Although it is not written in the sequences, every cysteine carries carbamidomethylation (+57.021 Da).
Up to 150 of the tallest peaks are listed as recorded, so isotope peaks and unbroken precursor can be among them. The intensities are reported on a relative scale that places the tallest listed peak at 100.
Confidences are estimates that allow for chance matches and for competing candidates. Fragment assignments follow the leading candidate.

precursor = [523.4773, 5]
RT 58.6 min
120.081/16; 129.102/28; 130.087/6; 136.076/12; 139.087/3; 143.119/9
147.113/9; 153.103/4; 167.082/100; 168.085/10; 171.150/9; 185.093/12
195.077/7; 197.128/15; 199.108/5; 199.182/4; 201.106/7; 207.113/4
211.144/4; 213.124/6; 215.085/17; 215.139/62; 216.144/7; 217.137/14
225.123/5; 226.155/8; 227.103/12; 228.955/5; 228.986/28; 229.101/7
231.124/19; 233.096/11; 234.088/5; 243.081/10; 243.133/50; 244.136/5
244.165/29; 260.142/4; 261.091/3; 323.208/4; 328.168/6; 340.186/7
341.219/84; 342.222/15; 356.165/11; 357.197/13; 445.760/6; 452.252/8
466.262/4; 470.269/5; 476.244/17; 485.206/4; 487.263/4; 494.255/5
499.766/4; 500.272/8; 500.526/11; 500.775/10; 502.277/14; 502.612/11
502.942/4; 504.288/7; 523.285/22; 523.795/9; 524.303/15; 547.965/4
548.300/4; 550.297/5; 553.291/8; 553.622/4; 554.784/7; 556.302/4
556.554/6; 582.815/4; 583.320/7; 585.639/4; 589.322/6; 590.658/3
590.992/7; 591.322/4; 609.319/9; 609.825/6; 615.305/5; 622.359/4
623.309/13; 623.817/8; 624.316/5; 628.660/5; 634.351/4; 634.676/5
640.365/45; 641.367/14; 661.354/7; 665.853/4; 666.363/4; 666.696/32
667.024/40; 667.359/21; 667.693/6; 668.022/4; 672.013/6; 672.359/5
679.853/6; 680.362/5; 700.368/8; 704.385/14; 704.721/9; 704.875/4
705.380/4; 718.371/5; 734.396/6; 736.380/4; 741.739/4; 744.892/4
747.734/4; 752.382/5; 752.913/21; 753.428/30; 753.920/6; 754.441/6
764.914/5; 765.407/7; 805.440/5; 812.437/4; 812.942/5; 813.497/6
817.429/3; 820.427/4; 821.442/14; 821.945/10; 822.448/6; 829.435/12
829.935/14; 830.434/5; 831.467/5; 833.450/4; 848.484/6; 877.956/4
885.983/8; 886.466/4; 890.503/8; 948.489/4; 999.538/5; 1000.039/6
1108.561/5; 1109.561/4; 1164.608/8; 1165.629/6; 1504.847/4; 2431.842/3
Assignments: 120.081: immonium F | 129.102: y1-18 | 130.087: y1-17 | 147.113: y1 | 226.155: y2-18 | 233.096: a2 | 243.081: b2-18 | 244.165: y2 | 261.091: b2 | 323.208: y3-18 | 340.186: ELP internal | 341.219: y3 | 342.222: y3 isotope | 356.165: b3-18 | 357.197: PMK internal | 445.760: y8^2+ | 452.252: y4-18 | 470.269: y4 | 485.206: b4-18 | 494.255: PMKH internal | 500.775: y9-18^2+ | 502.277: y13^3+ | 502.612: y13^3+ isotope | 502.942: y13^3+ 2nd isotope | 547.965: y14^3+ | 548.300: y14^3+ isotope | 583.320: y10^2+ | 590.658: y15^3+ | 590.992: y15^3+ isotope | 591.322: y15^3+ 2nd isotope | 622.359: y6-18 | 634.351: y16^3+ | 640.365: y6 | 641.367: y6 isotope | 666.696: y17^3+ | 667.024: y17^3+ isotope | 667.359: y17^3+ 2nd isotope | 667.693: y17^3+ 3rd isotope | 704.385: y12^2+ | 752.913: y13^2+ | 812.437: y14-18^2+ | 812.942: y14-17^2+ | 821.442: y14^2+ | 821.945: y14^2+ isotope | 822.448: y14^2+ 2nd isotope | 890.503: y8 | 999.538: y17^2+ | 1000.039: y17^2+ isotope | 1165.629: y10
Top hit: EMIELPMKHPELFQHLGIEPPK (prob. 0.98)
Molecular formula: C120H189N29O32S2 | Calculated mass: 2612.3495 Da | Intensity explained: 40%

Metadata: Recorded for this sample: organism: Metallosphaera javensis; material: whole cells; treatment: none (host monoculture). Cleaved with trypsin. Instrument and fragmentation method: Orbitrap Exploris 480, HCD.